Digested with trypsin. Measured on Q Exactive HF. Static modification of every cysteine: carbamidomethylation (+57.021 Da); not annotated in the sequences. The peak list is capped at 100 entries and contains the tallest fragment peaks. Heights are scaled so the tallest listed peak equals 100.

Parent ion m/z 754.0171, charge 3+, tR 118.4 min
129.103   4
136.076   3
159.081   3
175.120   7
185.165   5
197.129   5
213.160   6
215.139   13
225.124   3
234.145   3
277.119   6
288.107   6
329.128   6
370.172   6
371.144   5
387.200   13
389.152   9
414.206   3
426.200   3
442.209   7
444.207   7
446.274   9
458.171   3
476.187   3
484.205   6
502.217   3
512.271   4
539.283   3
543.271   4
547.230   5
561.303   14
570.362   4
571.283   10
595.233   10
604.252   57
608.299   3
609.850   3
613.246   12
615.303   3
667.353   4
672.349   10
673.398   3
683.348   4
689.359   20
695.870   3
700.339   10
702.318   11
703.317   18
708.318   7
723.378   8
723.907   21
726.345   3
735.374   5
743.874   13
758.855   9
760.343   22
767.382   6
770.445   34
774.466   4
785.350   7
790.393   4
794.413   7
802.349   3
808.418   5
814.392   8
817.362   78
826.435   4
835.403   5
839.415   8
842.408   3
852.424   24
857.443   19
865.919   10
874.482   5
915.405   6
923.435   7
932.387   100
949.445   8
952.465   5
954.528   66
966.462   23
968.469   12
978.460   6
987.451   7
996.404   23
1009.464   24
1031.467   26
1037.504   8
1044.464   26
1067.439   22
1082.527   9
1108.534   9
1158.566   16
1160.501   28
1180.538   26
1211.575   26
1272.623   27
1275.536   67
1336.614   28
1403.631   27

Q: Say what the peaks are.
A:
175.12: y1
387.20: y3
547.23: y4
604.25: y5
703.32: y6
760.34: y7
817.36: y8
932.39: y9
1031.47: y10
1160.50: y11
1275.54: y12
1403.63: y13
702.32: y13 2+
758.86: y14 2+
865.92: y16 2+
923.44: y17 2+
1009.46: y19 2+
615.30: b11 2+
370.17: y3-NH3
225.12: b2-H2O
613.25: b6-H2O
726.35: b7-H2O
839.42: b8-H2O
1082.53: b10-H2O
1211.58: b11-H2O
215.14: a2

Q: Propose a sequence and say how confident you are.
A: EIDGDTLLKDEVDGGVGCPDR (0.99)

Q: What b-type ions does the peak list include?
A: b11.